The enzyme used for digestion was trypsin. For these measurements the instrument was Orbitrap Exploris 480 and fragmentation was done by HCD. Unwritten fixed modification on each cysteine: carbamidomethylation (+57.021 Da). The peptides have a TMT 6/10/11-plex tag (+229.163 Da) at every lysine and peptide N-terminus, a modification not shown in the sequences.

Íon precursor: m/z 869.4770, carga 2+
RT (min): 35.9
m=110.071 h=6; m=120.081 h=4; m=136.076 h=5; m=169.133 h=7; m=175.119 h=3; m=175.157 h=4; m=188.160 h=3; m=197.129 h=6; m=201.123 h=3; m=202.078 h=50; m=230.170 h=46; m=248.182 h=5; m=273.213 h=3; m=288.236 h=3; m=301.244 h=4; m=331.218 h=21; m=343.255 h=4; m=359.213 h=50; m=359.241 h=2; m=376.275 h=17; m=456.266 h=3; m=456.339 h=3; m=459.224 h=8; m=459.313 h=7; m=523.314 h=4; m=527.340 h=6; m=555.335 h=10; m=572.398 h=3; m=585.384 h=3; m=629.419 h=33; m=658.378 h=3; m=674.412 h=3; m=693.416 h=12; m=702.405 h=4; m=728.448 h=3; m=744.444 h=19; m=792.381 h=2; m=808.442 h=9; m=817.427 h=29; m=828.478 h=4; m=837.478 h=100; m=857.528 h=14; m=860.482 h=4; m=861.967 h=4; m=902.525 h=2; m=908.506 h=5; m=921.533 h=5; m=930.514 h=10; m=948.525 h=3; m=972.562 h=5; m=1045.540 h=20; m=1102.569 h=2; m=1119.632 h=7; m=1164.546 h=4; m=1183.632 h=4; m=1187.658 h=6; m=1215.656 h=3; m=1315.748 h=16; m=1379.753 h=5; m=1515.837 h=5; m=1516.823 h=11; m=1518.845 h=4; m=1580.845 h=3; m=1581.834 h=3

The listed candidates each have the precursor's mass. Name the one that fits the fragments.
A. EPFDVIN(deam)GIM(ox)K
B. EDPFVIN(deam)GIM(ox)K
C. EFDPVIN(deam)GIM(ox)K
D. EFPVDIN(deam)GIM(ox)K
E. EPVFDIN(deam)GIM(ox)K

EPVFDIN(deam)GIM(ox)K, candidate E.

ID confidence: 0.99
Fragment ions: Imm-F (120.081), whole tag (230.170), a(1) (331.218), b(1) (359.213), y(1) (376.275), b(2) (456.266), int(PVFD) (459.224), y(2)-CH4SO (459.313), y(2) (523.314), a(3) (527.340), b(3) (555.335), y(3)-CH4SO (572.398), y(4)-CH4SO (629.419), a(4) (674.412), y(4) (693.416), b(4) (702.405), y(5)-CH4SO (744.444), y(5) (808.442), b(5) (817.427), parent-CH4SO^2+ (837.478), y(6)-CH4SO (857.528), parent-H2O^2+ (860.482), a(6) (902.525), y(6) (921.533), b(6) (930.514), y(7)-CH4SO (972.562), b(7) (1045.540), b(8) (1102.569), y(8)-CH4SO (1119.632), y(8) (1183.632), a(9) (1187.658), b(9) (1215.656), y(10)-CH4SO (1315.748), y(10) (1379.753)